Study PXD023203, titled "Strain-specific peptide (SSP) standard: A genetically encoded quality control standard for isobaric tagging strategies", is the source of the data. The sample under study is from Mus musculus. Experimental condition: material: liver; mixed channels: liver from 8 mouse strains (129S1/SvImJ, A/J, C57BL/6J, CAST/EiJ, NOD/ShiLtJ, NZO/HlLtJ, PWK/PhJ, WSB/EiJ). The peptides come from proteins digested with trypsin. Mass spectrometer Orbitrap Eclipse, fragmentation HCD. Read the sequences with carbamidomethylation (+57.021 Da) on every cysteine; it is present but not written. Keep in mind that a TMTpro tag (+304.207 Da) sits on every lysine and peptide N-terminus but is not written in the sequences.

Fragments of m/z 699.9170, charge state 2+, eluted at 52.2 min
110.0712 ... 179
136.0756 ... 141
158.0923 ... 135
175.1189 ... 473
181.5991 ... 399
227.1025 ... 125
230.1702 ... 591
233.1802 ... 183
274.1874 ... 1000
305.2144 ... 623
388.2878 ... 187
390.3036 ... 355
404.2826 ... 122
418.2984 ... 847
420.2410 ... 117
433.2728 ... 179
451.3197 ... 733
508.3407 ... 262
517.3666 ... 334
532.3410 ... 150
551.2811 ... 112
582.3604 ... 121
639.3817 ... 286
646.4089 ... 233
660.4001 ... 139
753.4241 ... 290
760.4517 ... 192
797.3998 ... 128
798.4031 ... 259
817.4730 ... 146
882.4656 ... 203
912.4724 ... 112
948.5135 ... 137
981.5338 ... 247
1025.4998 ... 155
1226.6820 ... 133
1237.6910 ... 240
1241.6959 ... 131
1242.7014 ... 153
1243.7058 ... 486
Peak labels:
  451.3197 y1 +K
  582.3604 y2 +M
  639.3817 y3 +G
  753.4241 y4 +N
  882.4656 y5 +E
  981.5338 y6 +V
  418.2984 b1 +L
  517.3666 b2 +V
  646.4089 b3 +E
  760.4517 b4 +N
  817.4730 b5 +G
  948.5135 b6 +M
  390.3036 a1
  305.2144 cleaved tag
Top hit: LVENGMK (confidence 99%)
Mods: only the fixed ones
Calculated monoisotopic mass: 1397.8198 Da
Share of listed intensity explained: 43%
Bonds covered: 6 of 6
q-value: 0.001
From protein: Long-chain specific acyl-CoA dehydrogenase, mitochondrial (Acadl, P51174)
Taxon: Mus musculus
Peptide ends: one end was not made by the enzyme